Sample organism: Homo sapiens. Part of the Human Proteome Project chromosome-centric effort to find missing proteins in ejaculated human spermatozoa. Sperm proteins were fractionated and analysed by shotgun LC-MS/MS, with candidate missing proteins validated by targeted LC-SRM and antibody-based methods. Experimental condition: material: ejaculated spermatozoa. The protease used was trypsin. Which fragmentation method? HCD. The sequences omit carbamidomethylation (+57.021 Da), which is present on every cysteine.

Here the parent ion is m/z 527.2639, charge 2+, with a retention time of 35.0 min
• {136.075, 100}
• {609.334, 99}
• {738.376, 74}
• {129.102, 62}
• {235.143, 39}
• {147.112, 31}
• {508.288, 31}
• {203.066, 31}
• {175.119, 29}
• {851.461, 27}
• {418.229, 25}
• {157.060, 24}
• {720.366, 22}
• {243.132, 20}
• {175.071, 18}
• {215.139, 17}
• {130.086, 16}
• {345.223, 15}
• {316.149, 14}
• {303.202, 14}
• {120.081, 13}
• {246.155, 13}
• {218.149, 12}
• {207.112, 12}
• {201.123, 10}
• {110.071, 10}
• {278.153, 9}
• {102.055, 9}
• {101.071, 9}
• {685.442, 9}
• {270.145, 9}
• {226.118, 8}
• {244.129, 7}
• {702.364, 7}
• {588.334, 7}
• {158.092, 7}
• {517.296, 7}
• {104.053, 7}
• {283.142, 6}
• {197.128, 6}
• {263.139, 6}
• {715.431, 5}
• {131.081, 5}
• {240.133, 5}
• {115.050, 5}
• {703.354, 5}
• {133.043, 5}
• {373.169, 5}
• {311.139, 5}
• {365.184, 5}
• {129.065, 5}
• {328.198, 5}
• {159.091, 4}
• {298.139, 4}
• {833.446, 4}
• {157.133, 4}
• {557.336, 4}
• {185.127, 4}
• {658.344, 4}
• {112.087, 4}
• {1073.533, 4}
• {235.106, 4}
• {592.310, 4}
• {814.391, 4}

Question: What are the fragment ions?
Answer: 175.119 = y1 +R, 246.155 = y2 +A, 345.223 = y3 +V, 508.288 = y4 +Y, 609.334 = y5 +T, 738.376 = y6 +E, 851.461 = y7 +L, 203.066 = b2 +SD, 316.149 = b3 +L, 158.092 = y1-NH3, 328.198 = y3-NH3, 592.310 = y5-NH3, 720.366 = y6-H2O, 833.446 = y7-H2O, 298.139 = b3-H2O, 175.071 = a2, 215.139 = int(LE-CO), 235.143 = int(YV-CO), 243.132 = int(LE), 263.139 = int(YV), 102.055 = E immonium, 112.087 = R-NH3 immonium, 136.075 = Y immonium

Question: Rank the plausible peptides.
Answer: SDLETYVAR (high)